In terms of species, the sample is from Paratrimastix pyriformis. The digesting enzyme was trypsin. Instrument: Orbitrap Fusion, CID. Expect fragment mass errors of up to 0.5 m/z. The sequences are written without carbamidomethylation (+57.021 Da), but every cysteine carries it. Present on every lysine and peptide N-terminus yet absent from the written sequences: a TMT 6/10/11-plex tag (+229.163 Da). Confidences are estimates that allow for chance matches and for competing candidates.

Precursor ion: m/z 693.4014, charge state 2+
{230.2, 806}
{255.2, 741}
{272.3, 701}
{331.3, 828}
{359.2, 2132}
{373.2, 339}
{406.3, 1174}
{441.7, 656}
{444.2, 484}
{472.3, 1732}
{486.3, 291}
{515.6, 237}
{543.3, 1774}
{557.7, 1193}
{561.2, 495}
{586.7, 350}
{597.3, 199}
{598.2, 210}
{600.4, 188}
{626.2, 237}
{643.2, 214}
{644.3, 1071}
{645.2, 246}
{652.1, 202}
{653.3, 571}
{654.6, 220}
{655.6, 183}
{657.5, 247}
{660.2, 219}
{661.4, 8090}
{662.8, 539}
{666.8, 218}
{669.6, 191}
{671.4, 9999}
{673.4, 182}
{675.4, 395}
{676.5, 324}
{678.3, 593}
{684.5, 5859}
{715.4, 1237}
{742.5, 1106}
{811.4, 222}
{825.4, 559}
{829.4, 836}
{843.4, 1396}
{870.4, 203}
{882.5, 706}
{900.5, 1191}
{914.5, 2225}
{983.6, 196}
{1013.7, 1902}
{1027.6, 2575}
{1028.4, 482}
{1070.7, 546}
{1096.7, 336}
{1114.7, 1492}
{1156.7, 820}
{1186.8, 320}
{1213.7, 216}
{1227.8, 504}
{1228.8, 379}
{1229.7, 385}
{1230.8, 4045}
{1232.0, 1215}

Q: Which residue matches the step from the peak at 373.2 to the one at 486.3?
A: The match is leucine or isoleucine (L/I): gap 113.1, residue mass 113.1.

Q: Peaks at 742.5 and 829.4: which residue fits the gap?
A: The spacing of 86.9 matches serine (S), whose residue mass is 87.0.

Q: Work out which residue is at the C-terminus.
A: Arginine, symbol R.

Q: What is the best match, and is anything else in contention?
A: ELAQASALTPR (0.99)

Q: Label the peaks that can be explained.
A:
* 255.2 = y2-NH3
* 272.3 = y2
* 331.3 = a1
* 359.2 = b1
* 373.2 = y3
* 444.2 = a2
* 472.3 = b2
* 486.3 = y4
* 543.3 = b3
* 644.3 = y6
* 645.2 = y6 13C
* 653.3 = b4-H2O
* 671.4 = b4
* 684.5 = precursor-H2O²⁺
* 715.4 = y7
* 742.5 = b5
* 811.4 = b6-H2O
* 825.4 = y8-H2O
* 829.4 = b6
* 843.4 = y8
* 882.5 = b7-H2O
* 900.5 = b7
* 914.5 = y9
* 1013.7 = b8
* 1027.6 = y10
* 1096.7 = b9-H2O
* 1114.7 = b9

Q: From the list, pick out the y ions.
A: y2, y3, y4, y6, y7, y8, y9 and y10.

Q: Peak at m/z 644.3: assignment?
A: The ion at m/z 644.3 is y6, corresponding to the last 6 residues (SALTPR), charge 1+.

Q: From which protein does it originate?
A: F-box domain-containing protein (PAPYR_10428, A0ABQ8U5X7), residues 105 to 115.

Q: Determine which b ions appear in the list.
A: b1, b2, b3, b4, b5, b6, b7, b8 and b9.